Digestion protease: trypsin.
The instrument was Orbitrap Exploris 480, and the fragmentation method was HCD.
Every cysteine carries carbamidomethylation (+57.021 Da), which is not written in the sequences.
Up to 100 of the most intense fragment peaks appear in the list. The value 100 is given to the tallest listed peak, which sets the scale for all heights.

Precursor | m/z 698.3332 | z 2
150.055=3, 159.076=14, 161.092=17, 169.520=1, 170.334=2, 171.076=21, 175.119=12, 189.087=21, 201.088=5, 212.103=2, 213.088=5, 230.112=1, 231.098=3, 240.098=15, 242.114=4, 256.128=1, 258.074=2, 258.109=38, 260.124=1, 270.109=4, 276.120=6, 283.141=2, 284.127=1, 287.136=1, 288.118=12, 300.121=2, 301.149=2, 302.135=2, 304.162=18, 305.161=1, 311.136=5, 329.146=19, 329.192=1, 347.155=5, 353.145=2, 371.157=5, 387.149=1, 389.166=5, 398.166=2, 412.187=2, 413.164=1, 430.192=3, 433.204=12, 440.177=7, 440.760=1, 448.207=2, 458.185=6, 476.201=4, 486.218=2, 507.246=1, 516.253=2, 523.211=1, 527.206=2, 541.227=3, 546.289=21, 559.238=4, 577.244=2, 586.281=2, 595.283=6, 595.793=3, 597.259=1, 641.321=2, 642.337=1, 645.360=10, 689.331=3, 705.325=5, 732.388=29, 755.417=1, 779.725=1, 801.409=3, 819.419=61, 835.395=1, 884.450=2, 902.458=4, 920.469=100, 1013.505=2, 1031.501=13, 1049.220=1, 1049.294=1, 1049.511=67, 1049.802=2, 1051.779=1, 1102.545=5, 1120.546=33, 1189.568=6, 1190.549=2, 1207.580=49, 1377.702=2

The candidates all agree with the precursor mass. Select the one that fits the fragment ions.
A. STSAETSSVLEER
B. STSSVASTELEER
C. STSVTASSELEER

A

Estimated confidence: 0.99
Annotation: y1 175.12; y2 304.16; y3 433.20; y4 546.29; y5 645.36; y6 732.39; y7 819.42; y8 920.47; y9 1049.51; y10 1120.55; y11 1207.58; b2 189.09; b3 276.12; b4 347.16; b5 476.20; b6 577.24; y2-NH3 287.14; y7-H2O 801.41; y8-H2O 902.46; y9-H2O 1031.50; y9-H2O 2+ 516.25; y10-H2O 1102.55; y11-H2O 1189.57; y11-NH3 1190.55; y11-H2O 2+ 595.28; b2-H2O 171.08; b3-H2O 258.11; b4-H2O 329.15; b5-H2O 458.19; b6-H2O 559.24; a2 161.09; a5 448.21; parent-H2O 2+ 689.33; internal-SA 159.08; internal-AE 201.09; internal-ET-H2O 213.09; internal-ET 231.10; internal-TSA-H2O 242.11; internal-TSA 260.12; internal-SAE-H2O 270.11; internal-AET-H2O 284.13; internal-SAE 288.12; internal-AET 302.14; internal-TSAE 389.17